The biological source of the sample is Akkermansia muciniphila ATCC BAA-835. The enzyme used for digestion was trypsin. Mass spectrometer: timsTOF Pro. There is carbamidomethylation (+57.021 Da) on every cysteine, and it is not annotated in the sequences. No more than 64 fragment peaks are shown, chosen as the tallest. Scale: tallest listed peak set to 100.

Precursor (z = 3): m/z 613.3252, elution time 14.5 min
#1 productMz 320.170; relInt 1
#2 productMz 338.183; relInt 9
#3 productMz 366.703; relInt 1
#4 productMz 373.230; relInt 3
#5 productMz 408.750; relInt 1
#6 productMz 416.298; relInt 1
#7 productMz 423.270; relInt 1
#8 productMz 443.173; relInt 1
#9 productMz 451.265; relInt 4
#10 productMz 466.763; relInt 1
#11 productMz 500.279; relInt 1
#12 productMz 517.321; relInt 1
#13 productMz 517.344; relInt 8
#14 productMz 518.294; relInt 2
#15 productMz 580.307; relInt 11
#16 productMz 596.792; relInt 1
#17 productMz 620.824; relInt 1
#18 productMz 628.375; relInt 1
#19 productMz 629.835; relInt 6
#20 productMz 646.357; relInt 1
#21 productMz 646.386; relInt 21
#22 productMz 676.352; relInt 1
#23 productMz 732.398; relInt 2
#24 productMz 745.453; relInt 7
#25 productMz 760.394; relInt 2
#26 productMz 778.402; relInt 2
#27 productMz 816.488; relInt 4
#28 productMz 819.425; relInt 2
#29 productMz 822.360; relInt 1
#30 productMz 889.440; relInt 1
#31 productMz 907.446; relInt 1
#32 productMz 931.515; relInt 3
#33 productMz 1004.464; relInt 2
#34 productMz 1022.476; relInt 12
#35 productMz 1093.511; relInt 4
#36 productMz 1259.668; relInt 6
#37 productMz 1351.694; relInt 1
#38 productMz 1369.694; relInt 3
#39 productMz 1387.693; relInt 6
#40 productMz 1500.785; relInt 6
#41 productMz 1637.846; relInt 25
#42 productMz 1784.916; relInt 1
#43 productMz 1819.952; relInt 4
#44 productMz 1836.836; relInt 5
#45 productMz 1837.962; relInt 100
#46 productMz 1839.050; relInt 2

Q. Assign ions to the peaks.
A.
b3-H2O	320.17
b3	338.18
y6(2+)	373.23
y7(2+)	408.75
y3	416.30
a4	423.27
internal PTED	443.17
b4	451.27
internal ETLR	500.28
y4	517.34
b5	580.31
b11(2+)	596.79
y11-H2O(2+)	620.82
y5-H2O	628.38
y11(2+)	629.84
y5	646.39
y6	745.45
b7-H2O	760.39
b7	778.40
y7	816.49
y14(2+)	819.43
b8-H2O	889.44
b8	907.45
y8	931.52
b9-H2O	1004.46
b9	1022.48
b10	1093.51
y12-H2O	1369.69
y12	1387.69
y13	1500.79
y14	1637.85
p	1837.96

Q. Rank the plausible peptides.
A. SLHIEPTEDAVETLRK
Confidence: 99%
Close rivals: -

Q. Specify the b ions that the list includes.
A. b3, b4, b5, b7, b8, b9, b10 and b11.

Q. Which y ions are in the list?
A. y3, y4, y5, y6, y7, y8, y11, y12, y13 and y14.